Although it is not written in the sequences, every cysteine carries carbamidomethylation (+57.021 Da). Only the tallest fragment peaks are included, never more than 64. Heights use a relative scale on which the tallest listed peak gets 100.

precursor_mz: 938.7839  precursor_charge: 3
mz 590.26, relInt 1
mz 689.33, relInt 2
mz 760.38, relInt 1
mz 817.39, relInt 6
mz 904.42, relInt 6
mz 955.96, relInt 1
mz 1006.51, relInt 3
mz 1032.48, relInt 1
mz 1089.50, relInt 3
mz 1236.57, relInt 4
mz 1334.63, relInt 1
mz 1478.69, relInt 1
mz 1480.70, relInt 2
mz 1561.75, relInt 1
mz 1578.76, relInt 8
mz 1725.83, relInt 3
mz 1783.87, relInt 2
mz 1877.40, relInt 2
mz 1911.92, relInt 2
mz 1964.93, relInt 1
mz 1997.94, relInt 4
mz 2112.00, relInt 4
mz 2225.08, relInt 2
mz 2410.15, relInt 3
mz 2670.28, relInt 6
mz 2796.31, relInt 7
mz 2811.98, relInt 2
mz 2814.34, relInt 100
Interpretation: SGP[+15.9949]FGQIFRPDNFVFGQSGAGNNWAK
Confidence: 70%
Also possible: none close
Peaks accounted for: 590.26 -> b6 | 689.33 -> y6 | 760.38 -> y7 | 817.39 -> y8 | 904.42 -> y9 | 955.96 -> b17++ | 1006.51 -> b9 | 1032.48 -> y10 | 1089.50 -> y11 | 1236.57 -> y12 | 1334.63 -> b25++ | 1561.75 -> b14-NH3 | 1578.76 -> b14 | 1725.83 -> b15 | 1964.93 -> y18 | 1997.94 -> b18 | 2112.00 -> y19 | 2225.08 -> y20 | 2410.15 -> y22 | 2670.28 -> y24 | 2814.34 -> parent

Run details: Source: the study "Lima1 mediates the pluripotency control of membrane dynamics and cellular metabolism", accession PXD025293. Organism: Mus musculus. The study examines the role of Lima1 in mouse embryos and pluripotent stem cells, including its control by the naive pluripotency circuit and its function in membrane blebbing and mitochondrial energetics. This proteomics dataset identifies potential Lima1 interactors by proximity-dependent biotinylation followed by enrichment of biotinylated peptides. Conditions of this sample: treatment: proximity-dependent biotinylation of Lima1 interactors; extract: anti-biotin antibody enrichment of biotinylated peptides. The peptides come from proteins digested with trypsin. Which instrument? timsTOF Pro. Processing: isotope clusters collapsed and converted to charge 1; other peaks left as measured.